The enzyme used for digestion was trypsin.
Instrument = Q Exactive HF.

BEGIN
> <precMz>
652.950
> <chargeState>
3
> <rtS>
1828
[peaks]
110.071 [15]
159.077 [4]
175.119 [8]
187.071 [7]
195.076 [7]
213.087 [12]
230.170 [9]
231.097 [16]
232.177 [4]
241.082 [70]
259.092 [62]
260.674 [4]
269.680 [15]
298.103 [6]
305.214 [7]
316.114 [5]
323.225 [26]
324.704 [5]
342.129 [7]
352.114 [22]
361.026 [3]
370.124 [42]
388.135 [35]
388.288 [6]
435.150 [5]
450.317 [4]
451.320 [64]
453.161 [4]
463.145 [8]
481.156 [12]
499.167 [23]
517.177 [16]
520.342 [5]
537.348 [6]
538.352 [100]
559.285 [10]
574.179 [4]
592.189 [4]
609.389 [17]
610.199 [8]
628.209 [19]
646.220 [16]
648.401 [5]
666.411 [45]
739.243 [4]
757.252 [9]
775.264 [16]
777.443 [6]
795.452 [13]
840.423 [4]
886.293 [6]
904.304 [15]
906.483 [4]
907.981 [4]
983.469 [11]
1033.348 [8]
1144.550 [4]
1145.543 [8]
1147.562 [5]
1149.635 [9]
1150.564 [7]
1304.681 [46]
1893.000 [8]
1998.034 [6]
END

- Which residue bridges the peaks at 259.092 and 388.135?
  Difference 129.043, in line with glutamate (E) (residue mass 129.043).

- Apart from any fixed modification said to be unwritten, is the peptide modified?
  Yes, report a TMTpro tag on K14.

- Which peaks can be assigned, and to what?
  451.32 → y1
538.35 → y2
269.68 → y2++
609.39 → y3
666.41 → y4
795.45 → y5
259.09 → b2
388.14 → b3
517.18 → b4
646.22 → b5
775.26 → b6
904.30 → b7
1033.35 → b8
520.34 → y2-H2O
260.67 → y2-H2O++
648.40 → y4-H2O
324.70 → y4-H2O++
777.44 → y5-H2O
906.48 → y6-H2O
241.08 → b2-H2O
370.12 → b3-H2O
499.17 → b4-H2O
628.21 → b5-H2O
757.25 → b6-H2O
886.29 → b7-H2O
231.10 → a2
159.08 → int(AS)
187.07 → int(EG)
298.10 → int(EEG-H2O)
316.11 → int(EEG)
305.21 → intact tag

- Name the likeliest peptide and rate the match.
  1. EEEEEEEEEEGASK(+304.21) [almost certain]

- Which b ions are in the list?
  b2, b3, b4, b5, b6, b7 and b8.

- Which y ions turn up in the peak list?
  y1, y2, y3, y4 and y5.

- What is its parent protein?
  Alpha-internexin (Ina, P23565), residues 449 to 462.

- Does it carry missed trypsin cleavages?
  No site was missed.